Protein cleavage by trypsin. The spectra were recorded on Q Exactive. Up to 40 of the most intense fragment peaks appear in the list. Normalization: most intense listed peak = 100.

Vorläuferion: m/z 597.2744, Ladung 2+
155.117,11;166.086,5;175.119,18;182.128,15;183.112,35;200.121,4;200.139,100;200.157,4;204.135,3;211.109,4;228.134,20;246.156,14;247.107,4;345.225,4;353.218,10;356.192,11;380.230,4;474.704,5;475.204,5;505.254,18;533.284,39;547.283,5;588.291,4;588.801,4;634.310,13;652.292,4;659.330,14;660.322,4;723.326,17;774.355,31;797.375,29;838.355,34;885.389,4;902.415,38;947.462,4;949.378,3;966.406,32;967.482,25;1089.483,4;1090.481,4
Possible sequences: {"NLQDAM(ox)QVCR": 0.99}
Modifications: oxidation on M6 | Intensity explained: 59% | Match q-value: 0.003 | Precursor neutral mass: 1192.534 Da | Order not fixed by the main ion series: N1-L2, Q7-C9
Annotated peaks:
a2: 200.139
y8-64: 902.415
y7: 838.355
y8: 966.406
y7-64: 774.355
b2: 228.134
y4: 505.254
y1: 175.119
y6: 723.326
y6-64: 659.330
b3: 356.192
y8-18(2+) iso1: 475.204
y8-18(2+): 474.704
y5-64: 588.291
y5: 652.292
b2-17: 211.109
y8-17: 949.378